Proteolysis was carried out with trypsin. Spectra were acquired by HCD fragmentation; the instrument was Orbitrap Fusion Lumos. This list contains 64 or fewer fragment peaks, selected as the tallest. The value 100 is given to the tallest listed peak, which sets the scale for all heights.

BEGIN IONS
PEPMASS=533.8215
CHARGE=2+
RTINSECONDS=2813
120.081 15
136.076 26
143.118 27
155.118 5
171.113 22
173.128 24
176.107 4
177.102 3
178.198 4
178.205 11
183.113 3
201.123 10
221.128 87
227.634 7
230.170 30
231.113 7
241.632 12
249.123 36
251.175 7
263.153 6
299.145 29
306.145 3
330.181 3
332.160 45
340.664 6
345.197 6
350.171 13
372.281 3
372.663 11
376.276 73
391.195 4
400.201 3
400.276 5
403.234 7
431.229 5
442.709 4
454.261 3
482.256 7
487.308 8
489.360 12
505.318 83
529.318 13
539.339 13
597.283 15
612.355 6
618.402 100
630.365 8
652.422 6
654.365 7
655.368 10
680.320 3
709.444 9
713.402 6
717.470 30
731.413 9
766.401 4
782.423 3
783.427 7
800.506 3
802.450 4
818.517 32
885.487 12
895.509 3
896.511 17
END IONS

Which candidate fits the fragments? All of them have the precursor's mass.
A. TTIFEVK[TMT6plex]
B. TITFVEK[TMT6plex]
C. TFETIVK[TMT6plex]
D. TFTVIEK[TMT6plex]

D
Tally of matched b and y ions: 1 for A, 2 for B, 3 for C and 7 for D.

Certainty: firm
What each peak is:
- 120.08: immonium F
- 173.13: internal TV-CO
- 183.11: internal TV-H2O
- 201.12: internal TV
- 221.13: a2
- 230.17: whole tag
- 231.11: b2-H2O
- 249.12: b2
- 332.16: b3-H2O
- 350.17: b3
- 376.28: y1
- 431.23: b4-H2O
- 487.31: y2-H2O
- 505.32: y2
- 618.40: y3
- 717.47: y4
- 800.51: y5-H2O
- 818.52: y5